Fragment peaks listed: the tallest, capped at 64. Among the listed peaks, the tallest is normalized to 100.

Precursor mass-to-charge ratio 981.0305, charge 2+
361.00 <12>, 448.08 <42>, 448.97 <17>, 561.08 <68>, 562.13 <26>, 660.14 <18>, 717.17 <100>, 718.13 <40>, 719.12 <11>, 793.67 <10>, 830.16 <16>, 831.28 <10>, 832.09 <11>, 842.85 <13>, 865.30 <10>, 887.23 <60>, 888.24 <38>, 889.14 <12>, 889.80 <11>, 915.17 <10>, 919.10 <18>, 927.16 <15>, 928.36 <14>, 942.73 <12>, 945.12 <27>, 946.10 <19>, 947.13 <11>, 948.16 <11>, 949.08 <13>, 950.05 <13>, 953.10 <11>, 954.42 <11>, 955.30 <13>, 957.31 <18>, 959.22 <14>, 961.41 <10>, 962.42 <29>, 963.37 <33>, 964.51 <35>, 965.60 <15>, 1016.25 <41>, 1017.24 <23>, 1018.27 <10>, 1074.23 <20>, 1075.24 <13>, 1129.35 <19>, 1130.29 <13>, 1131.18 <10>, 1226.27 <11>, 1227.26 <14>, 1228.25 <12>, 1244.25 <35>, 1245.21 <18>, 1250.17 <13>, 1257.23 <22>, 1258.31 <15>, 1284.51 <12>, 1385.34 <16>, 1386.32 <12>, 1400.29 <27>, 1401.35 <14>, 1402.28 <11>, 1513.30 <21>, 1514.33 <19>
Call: EFVSLQQLEGLGVLSWR - 99%
Elemental formula: C90H141N23O26
Calculated monoisotopic mass: 1960.0418 Da
Matched intensity: 64%
Bonds covered: 12 of 16
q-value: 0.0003
Annotated peaks:
mz,ion
361.00,y2
448.08,y3
448.97,y3 iso1
561.08,y4
562.13,y4 iso1
660.14,y5
717.17,y6
718.13,y6 iso1
830.16,y7
831.28,y7 iso1
832.09,b7
842.85,y15^2
887.23,y8
888.24,y8 iso1
927.16,b8-H2O
945.12,b8
946.10,b8 iso1
1016.25,y9
1017.24,y9 iso1
1074.23,b9
1075.24,b9 iso1
1129.35,y10
1130.29,y10 iso1
1226.27,b11-H2O
1244.25,b11
1245.21,b11 iso1
1257.23,y11
1258.31,y11 iso1
1385.34,y12
1386.32,y12 iso1
1400.29,b13
1401.35,b13 iso1

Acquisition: Proteins were cut into peptides with trypsin. The technique used to fragment the peptides was CID. Fragments were measured at unit resolution, so match them within 0.5 m/z.